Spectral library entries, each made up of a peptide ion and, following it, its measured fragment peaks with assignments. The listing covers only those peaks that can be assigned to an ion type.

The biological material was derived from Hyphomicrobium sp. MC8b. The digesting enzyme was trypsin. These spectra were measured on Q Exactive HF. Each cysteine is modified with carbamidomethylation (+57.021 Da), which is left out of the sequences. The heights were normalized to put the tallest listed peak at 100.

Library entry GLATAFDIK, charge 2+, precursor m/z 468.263
74.061=1 (T immonium)
84.081=4 (K-NH3 immonium)
86.097=54 (L/I immonium)
120.081=5 (F immonium)
129.102=10 (y(1)-H2O)
130.086=7 (y(1)-NH3)
143.118=100 (a(2))
145.097=9 (int AT-CO)
147.113=15 (y(1))
155.082=6 (int AT-H2O)
171.113=34 (b(2))
173.092=15 (int AT)
191.118=2 (int AF-CO)
219.112=2 (int AF)
242.149=2 (b(3))
242.186=3 (y(2)-H2O)
260.196=26 (y(2))
263.103=5 (int FD)
320.161=1 (int TAF)
334.139=14 (int AFD)
375.223=6 (y(3))
435.186=7 (int TAFD)
522.292=4 (y(4))
593.331=7 (y(5))
694.379=6 (y(6))
765.410=4 (y(7))
Probability: 0.99

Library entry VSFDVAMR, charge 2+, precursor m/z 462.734
72.081=100 (V immonium)
104.053=3 (M immonium)
120.081=53 (F immonium)
158.092=5 (y(1)-NH3)
159.113=25 (a(2))
169.097=6 (b(2)-H2O)
175.119=25 (y(1))
187.107=11 (b(2))
286.140=2 (int DVA)
289.134=6 (y(2)-NH3)
306.162=3 (y(2))
350.135=7 (int SFD)
360.170=5 (y(3)-NH3)
362.172=2 (int FDV)
377.194=10 (y(3))
476.265=31 (y(4))
591.291=16 (y(5))
738.358=12 (y(6))
825.390=11 (y(7))
Probability: 0.99

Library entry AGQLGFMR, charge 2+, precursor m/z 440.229
84.045=28 (Q-NH3 immonium)
86.097=46 (L/I immonium)
101.071=100 (a(2))
104.053=16 (M immonium)
112.087=10 (R-NH3 immonium)
120.081=32 (F immonium)
129.066=42 (b(2))
158.093=10 (y(1)-NH3)
175.119=55 (y(1))
229.130=11 (a(3))
257.124=28 (b(3))
289.132=23 (y(2)-NH3)
306.160=17 (y(2))
318.182=7 (int LGF)
453.228=10 (y(3))
510.249=93 (y(4))
623.333=52 (y(5))
734.362=8 (y(6)-NH3)
Probability: 0.99

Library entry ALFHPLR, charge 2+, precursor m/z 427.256
70.066=22 (P immonium)
86.097=71 (L/I immonium)
110.071=70 (H immonium)
112.087=3 (R-NH3 immonium)
120.081=59 (F immonium)
157.133=62 (a(2))
158.092=2 (y(1)-NH3)
175.119=52 (y(1))
183.148=9 (int PL-CO)
185.129=16 (b(2))
211.144=8 (int PL)
235.117=3 (int HP)
257.138=15 (int FH-CO)
261.660=23 (y(4)^2)
271.177=5 (y(2)-NH3)
285.134=28 (int FH)
288.203=3 (y(2))
335.193=5 (y(5)^2)
367.244=5 (y(3)-H2O)
368.229=18 (y(3)-NH3)
385.255=100 (y(3))
505.287=5 (y(4)-NH3)
522.313=28 (y(4))
669.382=23 (y(5))
Probability: 0.98

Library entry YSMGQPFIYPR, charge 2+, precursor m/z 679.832
101.071=12 (Q immonium)
104.053=34 (M immonium)
112.087=2 (R-NH3 immonium)
120.081=11 (F immonium)
136.075=60 (Y immonium)
158.092=2 (y(1)-NH3)
175.119=16 (y(1))
186.087=8 (int GQ)
189.069=3 (int MG)
191.084=9 (int SM-CO)
217.133=9 (int PF-CO)
219.080=11 (int SM)
223.108=21 (a(2))
233.092=8 (b(2)-H2O)
245.128=20 (int PF)
251.102=15 (b(2))
255.144=17 (y(2)-NH3)
272.171=22 (y(2))
276.101=3 (int SMG)
317.128=8 (int MGQ)
358.213=14 (int PFI)
364.132=8 (b(3)-H2O)
418.212=6 (y(3)-NH3)
435.235=17 (y(3))
439.164=2 (b(4))
548.317=7 (y(4))
695.385=10 (y(5))
792.439=100 (y(6))
903.460=2 (y(7)-NH3)
920.497=7 (y(7))
960.493=6 (y(8)-NH3)
977.516=29 (y(8))
1108.551=13 (y(9))
1195.594=7 (y(10))
Probability: 0.99